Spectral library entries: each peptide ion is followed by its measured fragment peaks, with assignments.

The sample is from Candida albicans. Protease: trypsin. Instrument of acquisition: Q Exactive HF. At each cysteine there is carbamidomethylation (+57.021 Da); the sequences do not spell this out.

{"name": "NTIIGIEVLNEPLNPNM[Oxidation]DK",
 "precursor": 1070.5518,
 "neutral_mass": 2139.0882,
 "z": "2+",
 "mz": [120.081, 129.102, 136.075, 174.160, 188.102, 198.087, 216.097, 231.115, 282.181, 300.155, 301.186, 311.170, 326.170, 327.142, 329.181, 335.148, 386.201, 399.223, 409.174, 413.238, 418.134, 435.161, 442.264, 446.223, 471.290, 481.275, 499.286, 512.307, 523.218, 556.271, 559.307, 594.359, 595.344, 612.371, 620.268, 625.390, 636.272, 713.412, 723.403, 724.385, 727.276, 732.314, 734.310, 741.413, 755.388, 822.471, 823.459, 840.481, 852.382, 870.394, 871.406, 880.451, 898.392, 912.420, 916.396, 919.463, 927.425, 935.924, 936.536, 943.391, 943.935, 944.384, 944.448, 946.476, 947.919, 962.398, 972.480, 974.914, 979.445, 985.432, 989.473, 990.005, 990.490, 1009.494, 1029.972, 1030.941, 1052.515, 1055.475, 1073.490, 1119.914, 1123.539, 1170.509, 1179.632, 1187.531, 1196.651, 1236.616, 1300.615, 1399.682, 1464.727, 1465.733, 1515.652, 1519.099, 1528.727, 1634.833, 1636.790, 1641.798, 1698.832, 1728.740, 1811.917, 1886.780],
 "intensity": [2.7, 45.4, 2.9, 100.0, 2.6, 3.9, 14.3, 4.0, 3.0, 3.3, 7.4, 14.9, 3.1, 8.9, 21.2, 6.2, 3.3, 3.8, 2.8, 4.3, 2.7, 6.1, 10.4, 18.5, 3.3, 7.7, 13.5, 6.0, 3.8, 9.6, 3.9, 7.3, 2.7, 4.2, 46.7, 3.1, 3.9, 2.6, 4.5, 4.7, 2.9, 5.1, 15.8, 6.6, 3.1, 7.0, 3.7, 11.2, 2.8, 3.0, 3.1, 10.8, 6.3, 3.7, 8.2, 2.8, 5.3, 3.4, 3.4, 2.8, 2.7, 13.6, 34.1, 3.6, 2.7, 2.6, 2.8, 3.3, 2.8, 3.5, 11.4, 3.9, 19.3, 3.4, 5.1, 3.6, 3.1, 4.2, 7.4, 2.8, 5.6, 2.9, 3.5, 27.1, 8.4, 5.1, 24.2, 12.1, 3.7, 3.7, 2.9, 2.6, 18.3, 5.9, 4.1, 4.3, 19.3, 4.3, 6.9, 3.3],
 "ion": ["", "y1-H2O", "", "", "a2", "b2-H2O", "b2", "", "", "int GIE", "a3", "b3-H2O", "", "", "b3", "", "", "int GIEV", "y3", "int IGIE", "", "", "b4", "", "a5", "b5-H2O", "b5", "", "y4", "y5-CH4SO", "", "b6-H2O", "b6-NH3", "b6", "y5", "", "", "", "b7-H2O", "b7-NH3", "", "", "y6", "b7", "", "b8-H2O", "b8-NH3", "b8", "", "", "", "y8-CH4SO", "", "", "", "", "y8-NH3", "", "b9-NH3", "", "", "", "y8", "", "", "", "", "", "", "", "", "", "", "y9-CH4SO", "", "", "", "y9-H2O", "y9", "", "y10-CH4SO", "y10-NH3", "b11-NH3", "y10", "b11", "y11-CH4SO", "y11", "y12", "y13-CH4SO", "y13-CH4SO M+1", "", "", "y13", "y15-CH4SO", "", "y14", "y15", "", "y16", ""]}
Match confidence: secure